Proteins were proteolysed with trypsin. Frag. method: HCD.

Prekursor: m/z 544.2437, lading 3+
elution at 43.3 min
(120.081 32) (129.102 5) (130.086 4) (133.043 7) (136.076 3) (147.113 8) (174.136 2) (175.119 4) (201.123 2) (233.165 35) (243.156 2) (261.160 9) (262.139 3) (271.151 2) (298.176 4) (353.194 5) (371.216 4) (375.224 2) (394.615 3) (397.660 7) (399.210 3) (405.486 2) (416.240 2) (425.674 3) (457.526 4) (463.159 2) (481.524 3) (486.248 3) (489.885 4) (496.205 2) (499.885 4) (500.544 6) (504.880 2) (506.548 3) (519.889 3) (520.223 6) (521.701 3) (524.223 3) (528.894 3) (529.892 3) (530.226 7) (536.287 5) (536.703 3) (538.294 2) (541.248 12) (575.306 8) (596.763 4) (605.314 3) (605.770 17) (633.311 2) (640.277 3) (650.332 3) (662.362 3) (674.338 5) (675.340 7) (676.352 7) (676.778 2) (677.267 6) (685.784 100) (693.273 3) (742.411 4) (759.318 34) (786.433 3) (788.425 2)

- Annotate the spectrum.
  175.12 [y1], 353.19 [y5++], 541.25 [y8++], 605.77 [y9++], 685.78 [y10++], 457.53 [y10+++], 759.32 [y11++], 506.55 [y11+++], 261.16 [b2], 596.76 [y9-H2O++], 676.78 [y10-H2O++], 677.27 [y10-NH3++], 640.28 [b10-NH3++], 233.17 [a2], 120.08 [F immonium], 133.04 [C(cam) immonium]

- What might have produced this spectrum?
  LFC[Carbamidomethyl]ETC[Carbamidomethyl]DRLTC[Carbamidomethyl]R, secure, 99%